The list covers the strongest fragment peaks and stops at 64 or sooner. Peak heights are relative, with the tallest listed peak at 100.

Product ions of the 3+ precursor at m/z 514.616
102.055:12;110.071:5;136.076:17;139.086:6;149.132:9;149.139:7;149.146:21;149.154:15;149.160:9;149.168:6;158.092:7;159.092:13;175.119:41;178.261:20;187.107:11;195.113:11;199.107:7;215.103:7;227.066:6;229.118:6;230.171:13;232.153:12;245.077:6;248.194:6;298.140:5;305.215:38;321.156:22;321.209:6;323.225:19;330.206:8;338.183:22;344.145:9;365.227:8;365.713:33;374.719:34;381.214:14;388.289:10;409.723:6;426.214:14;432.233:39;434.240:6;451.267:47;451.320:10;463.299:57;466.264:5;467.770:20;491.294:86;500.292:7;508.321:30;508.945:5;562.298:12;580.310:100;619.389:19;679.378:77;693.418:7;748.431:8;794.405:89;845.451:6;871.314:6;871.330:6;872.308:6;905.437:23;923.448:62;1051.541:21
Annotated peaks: y1+ +R at 175.119 | y2+ +Y at 338.183 | y3+ +L at 451.267 | y4+ +E at 580.310 | y5+ +V at 679.378 | y6+ +D at 794.405 | y7+ +E at 923.448 | b2+ +WK(+304.21) at 619.389 | b3+ +E at 748.431 | b3++ at 374.719 | b4++ +D at 432.233 | y1-NH3+ at 158.092 | y2-NH3+ at 321.156 | y3-NH3+ at 434.240 | y4-H2O+ at 562.298 | y7-H2O+ at 905.437 | b3-H2O++ at 365.713 | b4-H2O+ at 845.451 | int(DV-CO) at 187.107 | int(DV) at 215.103 | int(ED-H2O) at 227.066 | int(VE) at 229.118 | int(ED) at 245.077 | int(EDV) at 344.145 | immonium E at 102.055 | immonium Y at 136.076 | immonium W at 159.092 | cleaved tag at 305.215
Top candidate: WK(+304.21)EDVELYR 99%
Monoisotopic mass: 1540.8210 Da
Intensity explained: 60%
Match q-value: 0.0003
Source protein: Apolipoprotein A-I (Apoa1, Q00623)
Taxon: Mus musculus
Stretches of unproven order: W1-K2

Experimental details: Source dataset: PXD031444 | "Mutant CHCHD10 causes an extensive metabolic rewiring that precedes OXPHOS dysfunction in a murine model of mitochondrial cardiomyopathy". Organism of origin: Mus musculus. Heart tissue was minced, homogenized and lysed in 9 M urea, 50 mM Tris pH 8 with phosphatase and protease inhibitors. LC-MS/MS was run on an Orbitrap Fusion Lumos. Experimental condition: material: heart. Digest: trypsin. For these measurements the instrument was Orbitrap Fusion Lumos and fragmentation was done by HCD.